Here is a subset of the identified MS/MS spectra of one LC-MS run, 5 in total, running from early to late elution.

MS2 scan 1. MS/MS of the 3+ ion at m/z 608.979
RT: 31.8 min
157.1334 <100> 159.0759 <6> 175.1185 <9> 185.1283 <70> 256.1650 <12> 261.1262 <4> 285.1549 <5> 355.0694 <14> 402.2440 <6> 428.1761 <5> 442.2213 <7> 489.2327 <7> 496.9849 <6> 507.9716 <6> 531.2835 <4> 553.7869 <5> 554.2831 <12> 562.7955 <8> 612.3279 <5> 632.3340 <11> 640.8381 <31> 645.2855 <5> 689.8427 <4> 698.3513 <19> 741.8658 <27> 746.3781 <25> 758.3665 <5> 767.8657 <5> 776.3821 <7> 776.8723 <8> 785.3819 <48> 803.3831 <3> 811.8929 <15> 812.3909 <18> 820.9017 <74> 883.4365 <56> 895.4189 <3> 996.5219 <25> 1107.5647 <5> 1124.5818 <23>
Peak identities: 175.12 y1 | 402.24 y3 | 531.28 y4 | 632.33 y5 | 746.38 y6 | 883.44 y7 | 442.22 y7 2+ | 996.52 y8 | 1124.58 y9 | 562.80 y9 2+ | 612.33 y10 2+ | 640.84 y11 2+ | 698.35 y12 2+ | 741.87 y13 2+ | 785.38 y14 2+ | 820.90 y15 2+ | 185.13 b2 | 256.17 b3 | 553.79 y9-H2O 2+ | 554.28 y9-NH3 2+ | 689.84 y12-NH3 2+ | 776.38 y14-H2O 2+ | 776.87 y14-NH3 2+ | 811.89 y15-H2O 2+ | 157.13 a2 | 159.08 AS internal | 285.15 GVQ internal | 812.39 y15-H2O 2+ isotope
Candidate: ALASSDGVQIHNTENIR
Confidence in the match: 99%

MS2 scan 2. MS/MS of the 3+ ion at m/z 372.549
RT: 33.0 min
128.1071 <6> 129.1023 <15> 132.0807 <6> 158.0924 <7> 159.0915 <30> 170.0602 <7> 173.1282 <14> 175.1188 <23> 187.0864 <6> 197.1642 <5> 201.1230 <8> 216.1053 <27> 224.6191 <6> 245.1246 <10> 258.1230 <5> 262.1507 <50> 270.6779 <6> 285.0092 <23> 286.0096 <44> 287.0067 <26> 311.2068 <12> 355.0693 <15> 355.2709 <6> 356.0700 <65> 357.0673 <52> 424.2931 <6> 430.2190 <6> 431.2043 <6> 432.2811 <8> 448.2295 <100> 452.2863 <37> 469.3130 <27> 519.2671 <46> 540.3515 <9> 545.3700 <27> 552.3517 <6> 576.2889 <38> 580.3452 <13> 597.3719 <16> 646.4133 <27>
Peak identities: 175.12 y1 | 262.15 y2 | 448.23 y3 | 224.62 y3 2+ | 519.27 y4 | 576.29 y5 | 355.27 b3 | 469.31 b4 | 540.35 b5 | 270.68 b5 2+ | 597.37 b6 | 158.09 y1-NH3 | 245.12 y2-NH3 | 430.22 y3-H2O | 431.20 y3-NH3 | 216.11 y3-NH3 2+ | 452.29 b4-NH3 | 580.35 b6-NH3 | 258.12 AW internal | 159.09 Imm-W
Candidate: KILNAGAWSR
Confidence in the match: 99%

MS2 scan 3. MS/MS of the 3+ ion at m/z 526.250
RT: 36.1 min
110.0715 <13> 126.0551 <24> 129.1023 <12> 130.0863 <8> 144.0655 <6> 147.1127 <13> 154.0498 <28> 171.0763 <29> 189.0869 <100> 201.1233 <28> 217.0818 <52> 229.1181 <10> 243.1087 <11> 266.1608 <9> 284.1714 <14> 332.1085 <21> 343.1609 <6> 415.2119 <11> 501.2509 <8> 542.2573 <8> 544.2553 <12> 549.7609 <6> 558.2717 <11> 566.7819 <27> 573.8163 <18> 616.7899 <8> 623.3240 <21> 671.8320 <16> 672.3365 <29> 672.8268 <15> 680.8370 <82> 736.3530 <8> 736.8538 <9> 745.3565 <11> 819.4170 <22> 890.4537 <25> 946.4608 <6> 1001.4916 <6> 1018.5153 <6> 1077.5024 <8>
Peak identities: 147.11 y1 | 284.17 y2 | 415.21 y3 | 544.26 y4 | 819.42 y6 | 890.45 y7 | 1018.52 y8 | 566.78 y9 2+ | 623.32 y10 2+ | 680.84 y11 2+ | 745.36 y12 2+ | 217.08 b2 | 332.11 b3 | 129.10 y1-H2O | 130.09 y1-NH3 | 266.16 y2-H2O | 1001.49 y8-NH3 | 501.25 y8-NH3 2+ | 558.27 y9-NH3 2+ | 671.83 y11-H2O 2+ | 736.35 y12-H2O 2+ | 189.09 a2 | 201.12 DL-CO internal | 229.12 DL internal | 243.11 NQ internal | 343.16 DLN internal | 110.07 Imm-H | 736.85 y12-H2O 2+ isotope
Candidate: SEDLNQAFKEMHK
Confidence in the match: 90%

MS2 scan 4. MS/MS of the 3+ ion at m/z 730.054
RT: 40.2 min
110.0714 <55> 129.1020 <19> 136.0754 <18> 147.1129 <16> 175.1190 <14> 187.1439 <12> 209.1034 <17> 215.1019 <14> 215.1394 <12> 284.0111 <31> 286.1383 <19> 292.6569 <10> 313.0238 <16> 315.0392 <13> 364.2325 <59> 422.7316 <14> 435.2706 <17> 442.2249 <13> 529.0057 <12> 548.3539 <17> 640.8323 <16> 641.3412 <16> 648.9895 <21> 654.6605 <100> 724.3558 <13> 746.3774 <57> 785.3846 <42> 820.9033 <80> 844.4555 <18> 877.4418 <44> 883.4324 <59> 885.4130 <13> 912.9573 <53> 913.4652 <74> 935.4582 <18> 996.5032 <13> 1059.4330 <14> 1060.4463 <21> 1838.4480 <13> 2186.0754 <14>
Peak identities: 175.12 y1 | 746.38 y6 | 883.43 y7 | 442.22 y7 2+ | 996.50 y8 | 640.83 y11 2+ | 785.38 y14 2+ | 820.90 y15 2+ | 877.44 y16 2+ | 912.96 y17 2+ | 654.66 y18 3+ | 364.23 b3 | 435.27 b4 | 548.35 b5 | 209.10 HA internal | 110.07 Imm-H | 913.47 y17 2+ isotope
Candidate: LLHALASSDGVQIHNTENIR
Confidence in the match: 90%

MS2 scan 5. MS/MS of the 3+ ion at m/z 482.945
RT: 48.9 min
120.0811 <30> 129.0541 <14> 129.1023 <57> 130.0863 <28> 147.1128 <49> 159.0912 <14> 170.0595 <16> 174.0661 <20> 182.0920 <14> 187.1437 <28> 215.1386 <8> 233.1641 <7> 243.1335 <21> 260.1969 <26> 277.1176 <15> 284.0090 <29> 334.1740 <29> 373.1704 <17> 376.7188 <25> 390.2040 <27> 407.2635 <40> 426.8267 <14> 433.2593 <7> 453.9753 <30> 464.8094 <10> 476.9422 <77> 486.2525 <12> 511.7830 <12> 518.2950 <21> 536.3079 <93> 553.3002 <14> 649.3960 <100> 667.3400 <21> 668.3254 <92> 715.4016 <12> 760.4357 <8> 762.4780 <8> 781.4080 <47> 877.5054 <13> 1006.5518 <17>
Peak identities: 147.11 y1 | 260.20 y2 | 407.26 y3 | 536.31 y4 | 649.40 y5 | 762.48 y6 | 877.51 y7 | 1006.55 y8 | 129.10 y1-H2O | 130.09 y1-NH3 | 518.30 y4-H2O | 182.09 b2-H2O | 553.30 b5-NH3 | 667.34 b6-H2O | 668.33 b6-NH3 | 334.17 b6-H2O 2+ | 781.41 b7-NH3 | 511.78 b9-H2O 2+ | 476.94 p-H2O 3+ | 215.14 LE-CO internal | 243.13 LE internal | 277.12 EF internal | 373.17 KED internal | 390.20 LEF internal | 120.08 Imm-F
Candidate: QALKEDILEFIK
Confidence in the match: 99%

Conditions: Sample from Homo sapiens. Fragmentation = HCD.